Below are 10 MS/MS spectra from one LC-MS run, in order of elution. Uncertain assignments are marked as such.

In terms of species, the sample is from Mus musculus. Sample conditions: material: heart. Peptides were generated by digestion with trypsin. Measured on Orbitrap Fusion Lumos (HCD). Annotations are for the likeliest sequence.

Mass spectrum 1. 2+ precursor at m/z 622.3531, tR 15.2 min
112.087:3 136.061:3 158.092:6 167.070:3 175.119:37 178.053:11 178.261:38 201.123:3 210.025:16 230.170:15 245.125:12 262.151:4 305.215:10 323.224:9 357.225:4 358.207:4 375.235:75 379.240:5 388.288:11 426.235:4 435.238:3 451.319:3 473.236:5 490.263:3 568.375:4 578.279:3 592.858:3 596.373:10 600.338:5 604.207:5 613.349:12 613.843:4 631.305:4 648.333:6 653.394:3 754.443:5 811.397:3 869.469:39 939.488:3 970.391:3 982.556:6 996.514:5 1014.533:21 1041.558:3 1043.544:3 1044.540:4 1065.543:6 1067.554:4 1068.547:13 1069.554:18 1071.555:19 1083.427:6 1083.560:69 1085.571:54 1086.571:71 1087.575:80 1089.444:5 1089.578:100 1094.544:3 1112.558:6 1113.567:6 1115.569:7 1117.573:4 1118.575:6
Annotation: 112.087 R-NH3 immonium | 158.092 y1-NH3 | 175.119 y1 | 245.125 y2-NH3 | 262.151 y2 | 305.215 whole tag | 357.225 y3-H2O | 358.207 y3-NH3 | 375.235 y3 | 426.235 b5-H2O++ | 435.238 b5++ | 473.236 y4-NH3 | 490.263 y4 | 568.375 a2 | 596.373 b2 | 613.349 p-H2O++ | 613.843 p-NH3++ | 631.305 y6-NH3 | 648.333 y6 | 653.394 b3 | 754.443 b4 | 811.397 y7 | 869.469 b5 | 982.556 b6
Interpretation: [TMTpro]-KYGTDLSR, 0.50; K[TMTpro]YGTDLSR, 0.45
Too few site-determining ions to place the modification firmly.

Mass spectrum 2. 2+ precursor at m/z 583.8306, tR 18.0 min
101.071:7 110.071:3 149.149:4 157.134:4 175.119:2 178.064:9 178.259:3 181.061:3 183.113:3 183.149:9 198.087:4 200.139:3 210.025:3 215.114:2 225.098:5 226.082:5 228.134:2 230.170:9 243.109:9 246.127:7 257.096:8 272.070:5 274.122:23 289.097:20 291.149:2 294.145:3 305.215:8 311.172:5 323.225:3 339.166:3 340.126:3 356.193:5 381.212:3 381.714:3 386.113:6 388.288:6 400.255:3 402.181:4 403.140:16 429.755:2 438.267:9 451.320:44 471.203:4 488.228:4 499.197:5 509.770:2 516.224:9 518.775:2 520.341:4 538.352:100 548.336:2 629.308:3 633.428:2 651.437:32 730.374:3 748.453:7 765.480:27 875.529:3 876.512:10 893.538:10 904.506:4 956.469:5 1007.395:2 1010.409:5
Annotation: 101.071 Q immonium | 200.139 NL-CO internal | 215.114 QN-CO internal | 228.134 NL internal | 243.109 QN internal | 246.127 a2 | 274.122 b2 | 289.097 C[Carbamidomethyl]Q internal | 305.215 whole tag | 356.193 QNL internal | 402.181 b3 | 403.140 C[Carbamidomethyl]QN internal | 438.267 y5-H2O++ | 451.320 y1 | 488.228 a4 | 499.197 b4-NH3 | 516.224 b4 | 518.775 y6-NH3++ | 520.341 y2-H2O | 538.352 y2 | 629.308 b5 | 633.428 y3-H2O | 651.437 y3 | 748.453 y4-NH3 | 765.480 y4 | 875.529 y5-H2O | 876.512 y5-NH3 | 893.538 y5
Interpretation: IC[Carbamidomethyl]QNLSK[TMTpro], 0.98

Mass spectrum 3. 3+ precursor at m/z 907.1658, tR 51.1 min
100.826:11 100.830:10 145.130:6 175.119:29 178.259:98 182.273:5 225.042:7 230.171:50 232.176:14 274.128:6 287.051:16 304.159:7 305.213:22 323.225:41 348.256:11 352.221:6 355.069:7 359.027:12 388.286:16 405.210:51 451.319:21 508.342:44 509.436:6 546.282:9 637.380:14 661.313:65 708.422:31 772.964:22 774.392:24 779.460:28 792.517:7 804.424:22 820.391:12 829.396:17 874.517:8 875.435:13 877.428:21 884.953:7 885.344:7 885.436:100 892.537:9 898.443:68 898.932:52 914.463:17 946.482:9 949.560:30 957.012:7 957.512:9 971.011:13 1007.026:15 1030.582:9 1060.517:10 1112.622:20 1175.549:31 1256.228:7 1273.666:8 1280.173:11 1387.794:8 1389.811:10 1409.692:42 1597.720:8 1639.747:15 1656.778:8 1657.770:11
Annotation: 305.213 whole tag | 405.210 YGLA internal | 451.319 y1 | 508.342 y2 | 546.282 b3 | 637.380 y3 | 661.313 b4 | 708.422 y4 | 772.964 y9++ | 774.392 b5 | 779.460 y5 | 804.424 b10++ | 874.517 y6-H2O | 875.435 b6 | 892.537 y6 | 914.463 b12++ | 946.482 b7 | 949.560 y7 | 971.011 b13++ | 1060.517 b8 | 1112.622 y8 | 1175.549 b9
Interpretation: [TMTpro]-D[Dehydrated]GSDITANDK[TMTpro]YGLAAEGK[TMTpro], 0.50; [TMTpro]-DGS[Dehydrated]DITANDK[TMTpro]YGLAAEGK[TMTpro], 0.20; [TMTpro]-DGSD[Dehydrated]ITANDK[TMTpro]YGLAAEGK[TMTpro], 0.15
Too few site-determining ions to place the modification firmly.

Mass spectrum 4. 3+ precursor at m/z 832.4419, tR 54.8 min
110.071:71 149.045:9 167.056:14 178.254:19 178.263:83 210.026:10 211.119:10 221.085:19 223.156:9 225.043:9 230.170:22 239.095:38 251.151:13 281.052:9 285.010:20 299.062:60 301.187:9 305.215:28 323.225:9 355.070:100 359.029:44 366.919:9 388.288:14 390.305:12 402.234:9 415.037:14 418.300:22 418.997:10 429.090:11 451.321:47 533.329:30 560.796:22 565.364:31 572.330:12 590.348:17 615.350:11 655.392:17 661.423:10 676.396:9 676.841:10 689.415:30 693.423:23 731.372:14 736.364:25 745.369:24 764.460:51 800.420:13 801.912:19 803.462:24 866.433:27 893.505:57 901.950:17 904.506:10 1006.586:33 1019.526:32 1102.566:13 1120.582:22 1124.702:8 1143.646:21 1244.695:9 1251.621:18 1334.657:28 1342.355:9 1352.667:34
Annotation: 110.071 H immonium | 223.156 HL-CO internal | 251.151 HL internal | 305.215 whole tag | 390.305 a1 | 418.300 b1 | 451.321 y1 | 533.329 b2 | 565.364 y2 | 572.330 y7++ | 590.348 b3 | 661.423 a4 | 676.396 y3-NH3 | 689.415 b4 | 693.423 y3 | 736.364 b11-H2O++ | 745.369 b11++ | 764.460 y4 | 801.912 b12++ | 803.462 b5 | 866.433 b13++ | 893.505 y5 | 901.950 b14++ | 904.506 b6 | 1006.586 y6 | 1019.526 b7 | 1102.566 b8-H2O | 1120.582 b8 | 1143.646 y7 | 1244.695 y8 | 1251.621 b9 | 1334.657 b10-H2O | 1352.667 b10
Interpretation: [TMTpro]-IDGVNTDTMTHLEAQNK[TMTpro], 0.99

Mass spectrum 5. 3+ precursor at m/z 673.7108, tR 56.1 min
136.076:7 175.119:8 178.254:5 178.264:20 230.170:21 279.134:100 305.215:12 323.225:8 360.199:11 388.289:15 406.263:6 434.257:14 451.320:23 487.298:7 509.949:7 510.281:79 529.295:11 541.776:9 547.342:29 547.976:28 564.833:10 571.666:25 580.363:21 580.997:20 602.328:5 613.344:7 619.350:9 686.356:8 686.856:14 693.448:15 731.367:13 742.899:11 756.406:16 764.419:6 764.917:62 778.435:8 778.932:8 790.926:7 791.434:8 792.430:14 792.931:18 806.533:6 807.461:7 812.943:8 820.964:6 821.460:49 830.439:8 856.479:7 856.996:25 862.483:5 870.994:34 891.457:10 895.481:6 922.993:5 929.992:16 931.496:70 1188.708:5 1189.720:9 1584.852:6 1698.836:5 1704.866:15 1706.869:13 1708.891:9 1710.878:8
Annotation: no assignments
Interpretation: unassigned

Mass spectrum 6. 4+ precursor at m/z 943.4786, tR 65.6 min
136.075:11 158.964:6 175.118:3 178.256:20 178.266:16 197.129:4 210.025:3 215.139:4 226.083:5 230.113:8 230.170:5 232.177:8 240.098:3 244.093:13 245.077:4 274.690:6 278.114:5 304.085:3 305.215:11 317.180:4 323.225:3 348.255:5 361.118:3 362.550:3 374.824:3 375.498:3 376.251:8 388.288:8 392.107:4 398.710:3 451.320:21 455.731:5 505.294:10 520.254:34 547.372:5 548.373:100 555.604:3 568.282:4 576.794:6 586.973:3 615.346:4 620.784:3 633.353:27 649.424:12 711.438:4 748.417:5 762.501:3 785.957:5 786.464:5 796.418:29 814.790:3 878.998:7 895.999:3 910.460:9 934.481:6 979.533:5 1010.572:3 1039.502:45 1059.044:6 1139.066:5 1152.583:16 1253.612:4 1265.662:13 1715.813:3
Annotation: 136.075 Y immonium | 197.129 LT-H2O internal | 215.139 LT internal | 226.083 NE-H2O internal | 230.113 TQ internal | 244.093 NE internal | 274.690 y2++ | 278.114 YN internal | 305.215 whole tag | 348.255 a1 | 361.118 C[Carbamidomethyl]AE internal | 376.251 b1 | 392.107 C[Carbamidomethyl]C[Carbamidomethyl]A internal | 451.320 y1 | 505.294 b2 | 548.373 y2 | 615.346 b3-H2O | 633.353 b3 | 649.424 y3 | 748.417 EADK[TMTpro] internal | 762.501 y4 | 785.957 y8++ | 786.464 y8++ M+1 | 796.418 b4 | 878.998 y10++ | 910.460 b5 | 1039.502 b6 | 1059.044 y13++ | 1139.066 y14++ | 1152.583 b7 | 1253.612 y16++ | 1265.662 b8
Interpretation: [TMTpro]-AEQYNEILTQC[Carbamidomethyl]C[Carbamidomethyl]AEADK[TMTpro]ESC[Carbamidomethyl]LTPK[TMTpro], 0.99

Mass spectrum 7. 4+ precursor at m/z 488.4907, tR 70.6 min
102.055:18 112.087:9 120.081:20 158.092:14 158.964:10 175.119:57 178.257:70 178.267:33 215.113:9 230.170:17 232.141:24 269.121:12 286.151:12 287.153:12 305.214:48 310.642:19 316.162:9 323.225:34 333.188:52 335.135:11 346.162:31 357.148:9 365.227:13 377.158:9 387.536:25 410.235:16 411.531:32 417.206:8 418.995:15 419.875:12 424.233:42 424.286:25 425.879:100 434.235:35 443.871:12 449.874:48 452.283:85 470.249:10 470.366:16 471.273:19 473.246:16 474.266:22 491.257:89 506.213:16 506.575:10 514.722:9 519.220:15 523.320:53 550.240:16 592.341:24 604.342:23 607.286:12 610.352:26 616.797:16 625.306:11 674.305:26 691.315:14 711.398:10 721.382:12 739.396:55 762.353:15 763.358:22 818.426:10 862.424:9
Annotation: 102.055 E immonium | 112.087 R-NH3 immonium | 120.081 F immonium | 158.092 y1-NH3 | 175.119 y1 | 215.113 y2-NH3 | 232.141 y2 | 305.214 whole tag | 316.162 y3-NH3 | 333.188 y3 | 417.206 y4-NH3 | 424.286 a1 | 434.235 y4 | 452.283 b1 | 473.246 y5-H2O | 491.257 y5 | 514.722 y10++ | 523.320 b2 | 550.240 y11++ | 592.341 b3-H2O | 604.342 y6 | 610.352 b3 | 711.398 a4 | 721.382 b4-H2O | 739.396 b4
Interpretation: [TMTpro]-FASEIAGVDDLGTTGR and a calcium ion in place of two protons (+37.947 Da), position not fixed by the fragments, 0.90

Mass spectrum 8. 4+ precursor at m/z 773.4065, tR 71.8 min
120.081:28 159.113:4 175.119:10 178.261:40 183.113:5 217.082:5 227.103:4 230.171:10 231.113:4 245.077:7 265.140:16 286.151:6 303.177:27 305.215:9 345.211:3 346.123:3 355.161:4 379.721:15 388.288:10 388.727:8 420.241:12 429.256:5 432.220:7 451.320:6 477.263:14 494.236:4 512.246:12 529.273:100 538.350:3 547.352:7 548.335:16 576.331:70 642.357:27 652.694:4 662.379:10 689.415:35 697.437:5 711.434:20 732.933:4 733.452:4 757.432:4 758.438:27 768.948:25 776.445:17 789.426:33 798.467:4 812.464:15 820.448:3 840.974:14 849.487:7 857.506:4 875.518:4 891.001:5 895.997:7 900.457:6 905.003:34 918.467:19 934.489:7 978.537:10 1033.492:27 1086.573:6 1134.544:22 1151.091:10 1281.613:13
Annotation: 120.081 F immonium | 175.119 y1 | 217.082 TD internal | 227.103 PE internal | 245.077 DE internal | 265.140 y4++ | 286.151 y2-NH3 | 303.177 y2 | 305.215 whole tag | 346.123 TDE internal | 355.161 PEQ internal | 420.241 b1 | 432.220 y3 | 477.263 b2 | 512.246 y4-NH3 | 529.273 y4 | 547.352 NK[TMTpro] internal | 548.335 a3 | 576.331 b3 | 642.357 y5 | 662.379 NK[TMTpro]D internal | 689.415 b4 | 711.434 b8++ | 733.452 SVNK[TMTpro] internal | 758.438 b5-H2O | 768.948 b9++ | 776.445 b5 | 789.426 y6 | 812.464 b10++ | 840.974 b11++ | 857.506 b6-H2O | 875.518 b6 | 895.997 b12-H2O++ | 900.457 y7-H2O | 905.003 b12++ | 918.467 y7 | 978.537 b13++ | 1033.492 y8 | 1086.573 b15++ | 1134.544 y9 | 1151.091 b16++ | 1281.613 y10
Interpretation: [TMTpro]-DGVISVNK[TMTpro]DSGQFTDEFLPEQR via the M+1 peak, 0.99

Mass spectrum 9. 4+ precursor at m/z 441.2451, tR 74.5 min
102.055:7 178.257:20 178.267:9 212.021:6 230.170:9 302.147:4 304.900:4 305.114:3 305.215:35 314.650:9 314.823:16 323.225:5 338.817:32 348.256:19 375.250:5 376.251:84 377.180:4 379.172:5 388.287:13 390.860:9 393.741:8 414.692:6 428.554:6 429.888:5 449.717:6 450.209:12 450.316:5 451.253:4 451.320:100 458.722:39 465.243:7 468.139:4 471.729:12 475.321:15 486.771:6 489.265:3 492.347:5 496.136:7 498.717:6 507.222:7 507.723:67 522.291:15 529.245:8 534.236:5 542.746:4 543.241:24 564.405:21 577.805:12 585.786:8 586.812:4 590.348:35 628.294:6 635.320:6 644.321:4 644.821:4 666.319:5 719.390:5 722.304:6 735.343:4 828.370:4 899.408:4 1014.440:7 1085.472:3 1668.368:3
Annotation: no assignments
Interpretation: none found

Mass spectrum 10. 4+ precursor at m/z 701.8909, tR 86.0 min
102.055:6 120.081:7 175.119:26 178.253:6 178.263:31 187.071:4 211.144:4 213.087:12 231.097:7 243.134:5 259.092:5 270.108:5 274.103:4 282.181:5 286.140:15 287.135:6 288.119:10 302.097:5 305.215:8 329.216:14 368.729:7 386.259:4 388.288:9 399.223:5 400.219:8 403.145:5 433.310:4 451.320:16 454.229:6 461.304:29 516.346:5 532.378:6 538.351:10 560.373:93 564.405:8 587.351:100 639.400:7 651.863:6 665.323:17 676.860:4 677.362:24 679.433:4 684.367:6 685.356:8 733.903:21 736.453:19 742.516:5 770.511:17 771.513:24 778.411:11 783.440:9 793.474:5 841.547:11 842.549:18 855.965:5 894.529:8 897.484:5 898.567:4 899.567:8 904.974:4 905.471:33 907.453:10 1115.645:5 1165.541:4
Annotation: 102.055 E immonium | 305.215 whole tag | 433.310 y1-H2O | 451.320 y1 | 564.405 y2 | 665.323 b3 | 679.433 y3 | 778.411 b4 | 793.474 y4 | 855.965 b9++ | 894.529 y5 | 897.484 b10-H2O++ | 907.453 b5 | 1165.541 b7
Interpretation: [TMTpro]-C[Carbamidomethyl]AELEEELK[TMTpro]TVTNN[Deamidated]LK[TMTpro], 0.85; [TMTpro]-C[Carbamidomethyl]AELEEELK[TMTpro]TVTN[Deamidated]NLK[TMTpro], 0.05
Too few site-determining ions to place the modification firmly.